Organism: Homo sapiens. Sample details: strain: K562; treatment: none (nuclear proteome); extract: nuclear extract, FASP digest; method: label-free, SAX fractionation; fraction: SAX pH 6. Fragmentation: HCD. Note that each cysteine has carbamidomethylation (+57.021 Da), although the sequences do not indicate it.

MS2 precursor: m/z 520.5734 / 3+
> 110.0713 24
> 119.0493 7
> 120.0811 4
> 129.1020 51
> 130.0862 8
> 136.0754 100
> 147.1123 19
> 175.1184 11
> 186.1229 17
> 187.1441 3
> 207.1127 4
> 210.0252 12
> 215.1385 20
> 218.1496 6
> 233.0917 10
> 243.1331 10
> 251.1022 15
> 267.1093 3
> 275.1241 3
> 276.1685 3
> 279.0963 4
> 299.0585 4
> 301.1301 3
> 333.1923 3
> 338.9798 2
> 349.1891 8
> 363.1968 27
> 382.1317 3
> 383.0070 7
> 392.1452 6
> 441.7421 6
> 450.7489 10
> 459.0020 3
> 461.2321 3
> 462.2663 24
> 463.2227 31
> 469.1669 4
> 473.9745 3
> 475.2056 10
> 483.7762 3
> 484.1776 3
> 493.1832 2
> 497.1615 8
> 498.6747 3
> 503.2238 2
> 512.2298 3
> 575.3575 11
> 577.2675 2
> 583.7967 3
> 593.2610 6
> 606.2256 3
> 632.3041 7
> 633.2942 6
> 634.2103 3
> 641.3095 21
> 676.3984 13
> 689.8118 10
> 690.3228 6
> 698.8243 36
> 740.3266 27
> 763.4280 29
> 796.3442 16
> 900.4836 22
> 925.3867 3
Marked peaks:
  175.12 y1 +R
  276.17 y2 +T
  363.20 y3 +S
  462.27 y4 +V
  676.40 y6 +TL
  763.43 y7 +S
  900.48 y8 +H
  450.75 y8^2
  583.80 y10^2 +EH
  641.31 y11^2 +D
  698.82 y12^2 +D
  279.10 b2 +YD
  493.18 b8^2
  441.74 y8-H2O^2
  632.30 y11-H2O^2
  689.81 y12-H2O^2
  484.18 b8-H2O^2
  251.10 a2
  187.14 internal TL-CO
  215.14 internal TL
  267.11 internal EH
  275.12 internal HH
  382.13 internal DEH
  497.16 internal DDEH
  110.07 immonium H
  136.08 immonium Y
Candidates, best first:
1) YDDEHHSTLVSTR | 99%
Mods: none
Chemical formula: C65H98N20O25
Precursor error: -1.8 ppm
Explained intensity: 56%
Backbone bonds with an ion: 11 of 12
Measured neutral mass: 1558.698 Da